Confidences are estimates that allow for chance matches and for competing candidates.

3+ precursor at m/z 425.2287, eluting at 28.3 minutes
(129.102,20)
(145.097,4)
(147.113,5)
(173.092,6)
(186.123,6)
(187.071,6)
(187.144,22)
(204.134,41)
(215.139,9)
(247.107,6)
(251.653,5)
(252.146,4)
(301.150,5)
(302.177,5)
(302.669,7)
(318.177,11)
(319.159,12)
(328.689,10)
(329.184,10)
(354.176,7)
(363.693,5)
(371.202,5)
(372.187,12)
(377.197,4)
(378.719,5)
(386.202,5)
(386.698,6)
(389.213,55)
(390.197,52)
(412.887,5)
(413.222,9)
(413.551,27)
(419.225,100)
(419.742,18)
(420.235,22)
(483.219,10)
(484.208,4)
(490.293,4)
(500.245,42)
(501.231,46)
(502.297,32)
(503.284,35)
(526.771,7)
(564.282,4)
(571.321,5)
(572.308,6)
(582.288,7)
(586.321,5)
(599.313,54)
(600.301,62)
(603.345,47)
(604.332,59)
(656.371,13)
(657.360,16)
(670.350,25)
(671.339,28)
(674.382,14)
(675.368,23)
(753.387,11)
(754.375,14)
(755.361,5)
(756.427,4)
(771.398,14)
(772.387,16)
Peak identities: 419.225 is p-H2O^3 | 604.332 is y6 | 599.313 is b6 | 390.197 is y4 | 500.245 is b5 | 204.134 is y2 | 503.284 is y5 | 670.350 is b7 | 675.368 is y7 | 187.144 is int. TI-CO | 129.102 is y1-H2O | 657.360 is y7-H2O | 771.398 is b8 | 754.375 is b8-NH3 | 372.187 is y4-H2O | 319.159 is y3 | 753.387 is b8-H2O | 329.184 is y7-H2O^2 | 483.219 is b5-NH3 | 215.139 is int. TI | 526.771 is b11-H2O^2 | 354.176 is b4-NH3 | 582.288 is b6-NH3 | 302.669 is y6^2 | 173.092 is int. AT | 186.123 is b2 | 187.071 is int. GE | 586.321 is y6-H2O | 371.202 is b4 | 301.150 is y3-H2O | 386.202 is b8^2 | 571.321 is a6 | 147.113 is y1 | 378.719 is y8-H2O^2 | 252.146 is y5^2 | 145.097 is int. AT-CO | 756.427 is y8-H2O | 377.197 is b8-H2O^2 | 564.282 is b12^2
Interpretation: KGQGEVATIAN[+0.9840]GK
Chance of being right: 0.90
Competing matches: KGQ[+0.9840]GEVATIANGK (confidence 0.10)
Same sequence; the site is what is uncertain.
Precursor error: -2.4 ppm; Explained intensity: 60%; Bonds covered: 10 of 12; Organism: Homo sapiens

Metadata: Species sampled: Homo sapiens. Tandem mass spectra were obtained by HCD.